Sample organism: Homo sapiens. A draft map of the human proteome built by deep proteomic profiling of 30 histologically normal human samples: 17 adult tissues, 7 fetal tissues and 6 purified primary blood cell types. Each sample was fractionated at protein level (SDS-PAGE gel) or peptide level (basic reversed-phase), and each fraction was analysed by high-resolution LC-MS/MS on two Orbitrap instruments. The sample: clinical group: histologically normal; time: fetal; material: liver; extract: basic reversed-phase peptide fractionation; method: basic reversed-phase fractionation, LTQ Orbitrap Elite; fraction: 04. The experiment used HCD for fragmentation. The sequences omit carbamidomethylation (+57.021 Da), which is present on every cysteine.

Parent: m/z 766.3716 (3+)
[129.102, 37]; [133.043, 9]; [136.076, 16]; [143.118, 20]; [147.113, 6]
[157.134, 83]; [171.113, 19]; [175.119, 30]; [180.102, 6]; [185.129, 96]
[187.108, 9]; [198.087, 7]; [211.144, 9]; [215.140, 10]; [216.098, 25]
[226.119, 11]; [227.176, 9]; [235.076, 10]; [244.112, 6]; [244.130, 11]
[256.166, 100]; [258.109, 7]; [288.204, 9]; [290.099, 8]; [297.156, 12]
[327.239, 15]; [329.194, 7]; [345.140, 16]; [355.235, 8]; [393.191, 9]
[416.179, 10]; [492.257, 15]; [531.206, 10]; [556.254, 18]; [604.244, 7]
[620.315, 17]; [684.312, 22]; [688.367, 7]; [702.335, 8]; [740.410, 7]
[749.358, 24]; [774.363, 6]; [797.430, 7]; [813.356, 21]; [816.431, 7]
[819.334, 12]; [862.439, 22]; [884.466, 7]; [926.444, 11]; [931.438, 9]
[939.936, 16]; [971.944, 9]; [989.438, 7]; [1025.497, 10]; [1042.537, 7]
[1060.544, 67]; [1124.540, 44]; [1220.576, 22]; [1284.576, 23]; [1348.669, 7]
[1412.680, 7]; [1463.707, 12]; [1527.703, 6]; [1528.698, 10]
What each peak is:
m/z 175.119: y(1)+
m/z 393.191: y(3)+
m/z 556.254: y(4)+
m/z 684.312: y(5)+
m/z 813.356: y(6)+
m/z 926.444: y(7)+
m/z 1124.540: y(9)+
m/z 1284.576: y(10)+
m/z 1412.680: y(11)+
m/z 1527.703: y(12)+
m/z 971.944: y(16)++
m/z 185.129: b(2)+
m/z 256.166: b(3)+
m/z 355.235: b(4)+
m/z 329.194: y(3)-CH4SO+
m/z 492.257: y(4)-CH4SO+
m/z 620.315: y(5)-CH4SO+
m/z 749.358: y(6)-CH4SO+
m/z 862.439: y(7)-CH4SO+
m/z 1060.544: y(9)-CH4SO+
m/z 1220.576: y(10)-CH4SO+
m/z 1348.669: y(11)-CH4SO+
m/z 1463.707: y(12)-CH4SO+
m/z 939.936: y(16)-CH4SO++
m/z 157.134: a(2)+
m/z 327.239: a(4)+
m/z 143.118: internal AV-CO
m/z 171.113: internal AV
m/z 187.108: internal VS
m/z 198.087: internal SQ-H2O
m/z 215.140: internal TL
m/z 216.098: internal SQ
m/z 244.130: internal DK
m/z 258.109: internal QE
m/z 345.140: internal SQE
m/z 416.179: internal SQEA
m/z 133.043: immonium C(cam)
m/z 136.076: immonium Y
m/z 1528.698: y(12)+ M+1
Peptide call: ALAVSQEADKCPTLEQYAM[+15.9949]R
Reliability: very strong
Elemental formula: C96H157N27O34S2; Error: +4.4 ppm; Source protein: T-complex protein 1 subunit epsilon (CCT5, P48643); Protein positions: 430-449; Organism: Homo sapiens